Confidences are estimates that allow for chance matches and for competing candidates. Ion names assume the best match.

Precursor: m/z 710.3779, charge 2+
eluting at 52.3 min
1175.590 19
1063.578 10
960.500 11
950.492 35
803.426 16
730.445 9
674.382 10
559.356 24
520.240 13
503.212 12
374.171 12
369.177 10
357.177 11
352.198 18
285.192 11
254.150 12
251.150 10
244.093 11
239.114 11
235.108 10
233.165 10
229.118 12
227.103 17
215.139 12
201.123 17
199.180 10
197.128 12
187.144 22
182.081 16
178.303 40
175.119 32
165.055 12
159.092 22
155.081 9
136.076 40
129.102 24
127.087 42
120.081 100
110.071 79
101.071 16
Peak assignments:
175.12 y1
559.36 y5
674.38 y6
803.43 y7
950.49 y8
1063.58 y9
229.12 b2
357.18 b3
201.12 a2
101.07 Imm-Q
120.08 Imm-F
Peptide: LDQLFEDLAVTR
Conf.: almost certain
Theoretical neutral mass: 1418.7405 Da; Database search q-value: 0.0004; Species: Scylla paramamosain; Residues the ladder does not order: L1-D2, L8-T11

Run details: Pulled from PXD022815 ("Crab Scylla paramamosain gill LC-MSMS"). The sample was sourced from Scylla paramamosain. Proteolysis was carried out with trypsin. Instrument used: Orbitrap Fusion Lumos. Fragmentation used: HCD.